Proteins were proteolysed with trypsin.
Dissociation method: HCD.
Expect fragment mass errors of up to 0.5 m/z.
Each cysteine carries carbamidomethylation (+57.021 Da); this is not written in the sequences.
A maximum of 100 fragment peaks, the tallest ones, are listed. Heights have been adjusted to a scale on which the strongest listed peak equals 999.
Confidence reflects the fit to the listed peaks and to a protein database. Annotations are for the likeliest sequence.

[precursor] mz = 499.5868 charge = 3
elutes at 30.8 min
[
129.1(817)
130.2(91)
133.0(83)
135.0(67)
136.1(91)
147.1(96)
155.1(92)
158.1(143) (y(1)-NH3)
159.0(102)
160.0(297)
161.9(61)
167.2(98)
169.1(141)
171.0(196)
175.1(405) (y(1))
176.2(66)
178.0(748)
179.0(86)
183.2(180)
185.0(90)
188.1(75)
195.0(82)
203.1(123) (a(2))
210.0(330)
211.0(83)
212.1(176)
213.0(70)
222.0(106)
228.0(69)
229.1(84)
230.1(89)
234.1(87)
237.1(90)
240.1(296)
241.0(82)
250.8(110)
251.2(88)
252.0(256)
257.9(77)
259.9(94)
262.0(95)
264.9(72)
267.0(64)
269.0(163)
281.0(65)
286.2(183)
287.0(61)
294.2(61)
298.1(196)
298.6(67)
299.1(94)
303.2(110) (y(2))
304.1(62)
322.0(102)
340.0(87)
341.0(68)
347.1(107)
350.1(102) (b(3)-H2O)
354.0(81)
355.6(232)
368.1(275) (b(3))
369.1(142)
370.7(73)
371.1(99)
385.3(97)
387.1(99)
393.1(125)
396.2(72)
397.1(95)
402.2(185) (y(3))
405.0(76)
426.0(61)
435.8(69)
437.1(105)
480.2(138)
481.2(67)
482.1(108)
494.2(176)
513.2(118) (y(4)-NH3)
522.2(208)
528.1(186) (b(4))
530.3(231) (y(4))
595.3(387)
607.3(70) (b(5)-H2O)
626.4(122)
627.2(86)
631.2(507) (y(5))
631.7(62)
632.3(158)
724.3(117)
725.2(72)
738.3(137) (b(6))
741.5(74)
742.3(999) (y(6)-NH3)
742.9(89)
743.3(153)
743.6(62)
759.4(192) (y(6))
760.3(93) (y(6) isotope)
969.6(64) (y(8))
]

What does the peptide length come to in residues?
Residue count: 12.

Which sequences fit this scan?
MVHCPIQTQVQR
Confidence: 0.95
Alternative assignments: none in contention

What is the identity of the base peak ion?
Identity of m/z 742.3: y(6)-NH3 - the last 6 residues (QTQVQR), charge 1+ after loss of ammonia.

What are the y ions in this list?
y1, y2, y3, y4, y5, y6 and y8.